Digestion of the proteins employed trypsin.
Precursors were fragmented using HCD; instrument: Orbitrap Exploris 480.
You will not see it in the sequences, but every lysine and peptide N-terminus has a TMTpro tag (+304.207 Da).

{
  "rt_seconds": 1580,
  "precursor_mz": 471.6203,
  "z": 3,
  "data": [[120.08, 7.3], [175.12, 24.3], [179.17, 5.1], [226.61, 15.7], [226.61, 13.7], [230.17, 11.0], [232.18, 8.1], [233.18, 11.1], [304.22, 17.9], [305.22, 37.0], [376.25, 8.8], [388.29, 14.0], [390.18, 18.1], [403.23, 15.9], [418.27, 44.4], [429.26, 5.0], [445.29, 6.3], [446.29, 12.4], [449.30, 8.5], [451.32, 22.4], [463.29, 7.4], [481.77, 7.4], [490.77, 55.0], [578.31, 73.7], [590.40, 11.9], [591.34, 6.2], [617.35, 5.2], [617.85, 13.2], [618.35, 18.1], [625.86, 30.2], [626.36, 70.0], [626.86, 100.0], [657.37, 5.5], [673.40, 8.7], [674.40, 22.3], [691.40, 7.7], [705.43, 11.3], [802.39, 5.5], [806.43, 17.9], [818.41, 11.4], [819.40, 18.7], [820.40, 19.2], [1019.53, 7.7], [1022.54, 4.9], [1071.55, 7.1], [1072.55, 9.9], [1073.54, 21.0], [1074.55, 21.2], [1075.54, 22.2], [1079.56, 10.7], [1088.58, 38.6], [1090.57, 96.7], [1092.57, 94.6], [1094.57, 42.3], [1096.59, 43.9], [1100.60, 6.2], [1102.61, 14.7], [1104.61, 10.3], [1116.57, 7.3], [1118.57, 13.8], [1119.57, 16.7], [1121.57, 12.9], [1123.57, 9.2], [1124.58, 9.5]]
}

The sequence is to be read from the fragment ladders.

Given a precursor m/z of 471.6203 and a charge of 3+, the neutral mass equals 1411.839 Da.

We read the b series from the N-terminus, starting from a proton (1.007):
b1 376.25: +375.24 = A with the terminal +304.21
b2 463.29: +87.04 = S
b3 578.31: +115.02 = D
b4 691.40: +113.09 = L/I
b5 806.43: +115.03 = D
From the final b ion to the full peptide (MH+, water subtracted): 588.41 = tentatively K(+304.21) + R, order unknown

Sequence with mass gaps: ASDLD[gap 588.41]. Any L could be I.

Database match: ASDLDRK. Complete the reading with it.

RK(tmtpro) accounts for the 588.41 gap (calc. 588.403).
Peptide mass: 1411.828 Da (calculated).

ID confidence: 99%
Peak labels: b(3) = 578.31, y(4)²⁺ = 418.27, cleaved tag = 305.22, y(1) = 451.32, b(5) = 806.43, y(2)²⁺ = 304.22, y(2)-NH3 = 590.40, y(3)-NH3 = 705.43, b(1) = 376.25, b(4) = 691.40, b(6)²⁺ = 481.77, b(2) = 463.29